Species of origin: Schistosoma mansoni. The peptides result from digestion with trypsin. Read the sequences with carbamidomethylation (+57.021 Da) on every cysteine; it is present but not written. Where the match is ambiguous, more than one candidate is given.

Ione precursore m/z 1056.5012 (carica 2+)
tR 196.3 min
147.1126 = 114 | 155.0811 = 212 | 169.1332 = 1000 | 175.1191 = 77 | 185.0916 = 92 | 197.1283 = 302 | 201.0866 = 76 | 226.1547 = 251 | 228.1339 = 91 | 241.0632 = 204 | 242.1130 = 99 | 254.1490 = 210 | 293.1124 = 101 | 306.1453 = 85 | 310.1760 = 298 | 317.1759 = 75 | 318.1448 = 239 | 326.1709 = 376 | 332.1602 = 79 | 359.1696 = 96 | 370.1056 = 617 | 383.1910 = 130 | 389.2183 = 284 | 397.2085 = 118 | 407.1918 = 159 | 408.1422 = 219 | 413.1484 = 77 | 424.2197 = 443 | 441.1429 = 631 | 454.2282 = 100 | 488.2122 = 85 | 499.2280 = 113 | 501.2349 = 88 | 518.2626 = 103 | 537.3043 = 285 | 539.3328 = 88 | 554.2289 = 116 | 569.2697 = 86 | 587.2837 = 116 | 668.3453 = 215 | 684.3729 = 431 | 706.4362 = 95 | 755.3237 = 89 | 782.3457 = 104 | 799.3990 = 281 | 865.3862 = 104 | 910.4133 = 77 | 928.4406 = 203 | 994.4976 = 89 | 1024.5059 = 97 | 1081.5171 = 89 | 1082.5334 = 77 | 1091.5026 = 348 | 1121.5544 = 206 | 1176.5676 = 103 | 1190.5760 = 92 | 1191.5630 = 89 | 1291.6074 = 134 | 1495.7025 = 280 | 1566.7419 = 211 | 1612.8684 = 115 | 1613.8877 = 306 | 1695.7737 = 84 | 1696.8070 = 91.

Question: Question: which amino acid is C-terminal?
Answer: Lysine, K.

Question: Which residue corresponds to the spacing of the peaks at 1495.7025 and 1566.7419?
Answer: Difference 71.0394, in line with alanine (A) (residue mass 71.0371).

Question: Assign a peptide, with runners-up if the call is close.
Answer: YGPVEAGFTVYEDFLNYK [firm, 99%]

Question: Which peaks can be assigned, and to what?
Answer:
424.2197,y3+
684.3729,y5+
326.1709,int. PVE
1091.5026,y8+
310.1760,y2+
537.3043,y4+
799.3990,y6+
1495.7025,y12+
318.1448,b3+
408.1422,int. YED
1566.7419,y13+
254.1490,int. GPV
928.4406,y7+
407.1918,y3-NH3+
1291.6074,y10+
383.1910,int. GPVE
397.2085,int. PVEA
587.2837,y9-NH3++
147.1126,y1+
454.2282,int. PVEAG
1190.5760,y9+
306.1453,int. GFT
1695.7737,y14+

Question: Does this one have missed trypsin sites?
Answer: Zero missed sites.